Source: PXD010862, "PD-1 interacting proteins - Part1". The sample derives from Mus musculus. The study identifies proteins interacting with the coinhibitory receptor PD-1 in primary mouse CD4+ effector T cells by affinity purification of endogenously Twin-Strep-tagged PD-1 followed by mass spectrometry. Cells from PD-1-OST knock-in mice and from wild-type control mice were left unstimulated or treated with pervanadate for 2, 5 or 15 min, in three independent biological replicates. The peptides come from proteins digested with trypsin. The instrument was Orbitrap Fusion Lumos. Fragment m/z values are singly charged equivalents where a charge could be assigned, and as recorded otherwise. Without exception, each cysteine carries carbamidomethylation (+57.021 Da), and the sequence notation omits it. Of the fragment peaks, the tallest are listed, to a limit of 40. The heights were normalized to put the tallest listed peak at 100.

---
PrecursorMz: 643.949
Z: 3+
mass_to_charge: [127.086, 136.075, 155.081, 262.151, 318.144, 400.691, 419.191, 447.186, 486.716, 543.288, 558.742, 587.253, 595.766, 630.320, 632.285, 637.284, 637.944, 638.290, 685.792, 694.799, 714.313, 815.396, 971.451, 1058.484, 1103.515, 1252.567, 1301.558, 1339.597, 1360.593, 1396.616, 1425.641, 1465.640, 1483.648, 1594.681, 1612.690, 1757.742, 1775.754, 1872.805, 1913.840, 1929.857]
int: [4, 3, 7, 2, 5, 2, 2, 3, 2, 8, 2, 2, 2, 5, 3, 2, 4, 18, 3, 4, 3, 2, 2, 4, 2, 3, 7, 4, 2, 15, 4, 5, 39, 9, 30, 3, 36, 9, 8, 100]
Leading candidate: GPYESGSGHSSGLGHQ[+0.9840]ESR
Conf.: 95%
Runners-up: none
PTMs: deamidation on Q16 | Molecular formula: C78H116N26O32 | Explained intensity: 52% | Cleavages seen: 11 of 18 | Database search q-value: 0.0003 | Protein: Hornerin (HRNR, Q86YZ3) | Order taken from the database: G8-H9, S11-L13, G14-E17, S18-R19
Fragment matches: 1483.65 [y15]; 1775.75 [y17]; 1612.69 [y16]; 1396.62 [y14]; 1594.68 [y16-H2O]; 1872.81 [y18]; 155.08 [b2]; 1465.64 [y15-H2O]; 318.14 [b3]; 127.09 [a2]; 1339.60 [y13]; 1058.48 [y10]; 637.94 [precursor-H2O³⁺]; 1252.57 [y12]; 447.19 [b4]; 714.31 [y6]; 1757.74 [y17-H2O]; 136.08 [Imm-Y]; 262.15 [y2]; 419.19 [a4]; 971.45 [y9]